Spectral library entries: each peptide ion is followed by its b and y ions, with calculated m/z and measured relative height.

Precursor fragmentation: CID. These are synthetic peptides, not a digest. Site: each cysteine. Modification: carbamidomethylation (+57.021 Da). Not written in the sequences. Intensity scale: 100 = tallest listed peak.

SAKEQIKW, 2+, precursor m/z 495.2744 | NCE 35
159.076 [11] = b(2)
205.097 [39] = y(1)
287.171 [5] = b(3)
329.182 [1] = b(6)(2+)
333.192 [33] = y(2)
352.192 [1] = y(5)(2+)
393.229 [17] = b(7)(2+)
416.214 [73] = b(4)
446.276 [11] = y(3)
451.758 [12] = y(7)(2+)
544.273 [15] = b(5)
574.335 [11] = y(4)
657.357 [100] = b(6)
703.377 [33] = y(5)
785.452 [76] = b(7)
831.472 [13] = y(6)

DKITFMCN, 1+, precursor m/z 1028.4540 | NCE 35
293.091 [4] = y(2)
357.213 [5] = b(3)
424.132 [12] = y(3)
458.261 [8] = b(4)
571.200 [12] = y(4)
605.329 [42] = b(5)
672.248 [30] = y(5)
736.370 [83] = b(6)
785.332 [19] = y(6)
896.400 [100] = b(7)
913.427 [35] = y(7)

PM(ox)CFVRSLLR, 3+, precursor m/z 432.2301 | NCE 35
175.119 [10] = y(1)
245.095 [10] = b(2)
322.714 [7] = y(5)(2+)
372.248 [17] = y(6)(2+)
401.287 [7] = y(3)
404.186 [20] = b(6)(2+)
405.126 [10] = b(3)
445.782 [17] = y(7)(2+)
488.319 [10] = y(4)
504.244 [7] = b(8)(2+)
525.797 [100] = y(8)(2+)
552.195 [3] = b(4)
560.786 [7] = b(9)(2+)
599.315 [93] = y(9)(2+)

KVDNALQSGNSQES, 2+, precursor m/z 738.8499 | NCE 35
228.171 [1] = b(2)
235.092 [2] = y(2)
343.198 [3] = b(3)
363.151 [3] = y(3)
450.183 [4] = y(4)
457.241 [4] = b(4)
514.262 [2] = b(10)(2+)
528.278 [13] = b(5)
557.778 [4] = b(11)(2+)
564.226 [5] = y(5)
621.247 [15] = y(6)
621.807 [16] = b(12)(2+)
641.362 [43] = b(6)
686.329 [100] = b(13)(2+)
708.279 [60] = y(7)
769.420 [70] = b(7)
836.338 [43] = y(8)
856.452 [24] = b(8)
913.474 [7] = b(9)
949.422 [17] = y(9)
1020.459 [6] = y(10)
1027.517 [18] = b(10)
1114.549 [11] = b(11)
1134.502 [4] = y(11)
1242.607 [20] = b(12)
1249.529 [3] = y(12)

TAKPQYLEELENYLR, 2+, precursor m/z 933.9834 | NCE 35
288.203 [2] = y(2)
301.187 [2] = b(3)
398.240 [2] = b(4)
451.266 [2] = y(3)
526.298 [3] = b(5)
530.769 [1] = b(9)(2+)
565.309 [10] = y(4)
671.338 [2] = y(10)(2+)
689.362 [8] = b(6)
694.352 [13] = y(5)
735.367 [4] = y(11)(2+)
783.894 [50] = y(12)(2+)
790.386 [2] = b(13)(2+)
802.446 [10] = b(7)
807.436 [14] = y(6)
846.928 [2] = b(14)(2+)
847.941 [82] = y(13)(2+)
883.460 [5] = y(14)(2+)
936.479 [3] = y(7)
1060.531 [5] = b(9)
1065.521 [24] = y(8)
1173.615 [8] = b(10)
1178.605 [25] = y(9)
1302.658 [6] = b(11)
1341.668 [19] = y(10)
1416.701 [2] = b(12)
1469.727 [4] = y(11)
1566.780 [100] = y(12)
1579.764 [3] = b(13)
1692.848 [4] = b(14)

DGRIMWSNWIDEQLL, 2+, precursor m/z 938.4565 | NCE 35
329.157 [2] = b(3)
373.245 [5] = y(3)
423.700 [2] = b(7)(2+)
442.241 [4] = b(4)
480.721 [4] = b(8)(2+)
502.287 [2] = y(4)
573.281 [16] = b(5)
573.761 [5] = b(9)(2+)
617.314 [6] = y(5)
630.303 [2] = b(10)(2+)
687.817 [5] = b(11)(2+)
730.398 [8] = y(6)
752.338 [11] = b(12)(2+)
759.361 [30] = b(6)
816.367 [67] = b(13)(2+)
846.393 [12] = b(7)
852.432 [5] = y(13)(2+)
872.909 [100] = b(14)(2+)
880.943 [5] = y(14)(2+)
916.477 [26] = y(7)
960.436 [15] = b(8)
1030.520 [6] = y(8)
1117.552 [14] = y(9)
1146.515 [18] = b(9)
1259.599 [35] = b(10)
1303.632 [11] = y(10)
1374.626 [10] = b(11)
1434.672 [4] = y(11)
1503.669 [11] = b(12)
1547.756 [2] = y(12)
1631.727 [6] = b(13)

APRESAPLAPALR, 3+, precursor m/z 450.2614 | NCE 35
169.097 [1] = b(2)
175.119 [2] = y(1)
228.650 [35] = y(4)(2+)
264.169 [10] = y(5)(2+)
288.203 [2] = y(2)
306.659 [5] = b(6)(2+)
325.198 [2] = b(3)
355.185 [23] = b(7)(2+)
359.240 [7] = y(3)
369.237 [100] = y(7)(2+)
411.727 [67] = b(8)(2+)
456.293 [91] = y(4)
495.772 [1] = b(10)(2+)
527.330 [28] = y(5)
531.291 [1] = b(11)(2+)
541.273 [4] = b(5)
587.833 [1] = b(12)(2+)
612.310 [43] = b(6)
640.414 [7] = y(6)
737.467 [5] = y(7)
822.447 [8] = b(8)
893.484 [11] = b(9)
895.536 [1] = y(9)

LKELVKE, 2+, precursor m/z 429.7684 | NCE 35
148.060 [14] = y(1)
242.186 [27] = b(2)
244.658 [3] = y(4)(2+)
276.155 [28] = y(2)
309.179 [3] = y(5)(2+)
356.242 [22] = b(6)(2+)
371.229 [30] = b(3)
373.226 [97] = y(6)(2+)
375.224 [16] = y(3)
484.313 [11] = b(4)
488.308 [22] = y(4)
583.381 [32] = b(5)
617.350 [100] = y(5)
711.476 [39] = b(6)
745.445 [8] = y(6)

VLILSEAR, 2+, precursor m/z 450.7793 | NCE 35
175.119 [7] = y(1)
213.160 [52] = b(2)
246.156 [6] = y(2)
288.161 [2] = y(5)(2+)
326.244 [28] = b(3)
344.703 [17] = y(6)(2+)
375.199 [10] = y(3)
401.245 [6] = y(7)(2+)
439.328 [26] = b(4)
462.231 [45] = y(4)
526.360 [5] = b(5)
575.315 [57] = y(5)
655.403 [2] = b(6)
688.399 [100] = y(6)
726.440 [2] = b(7)
801.483 [3] = y(7)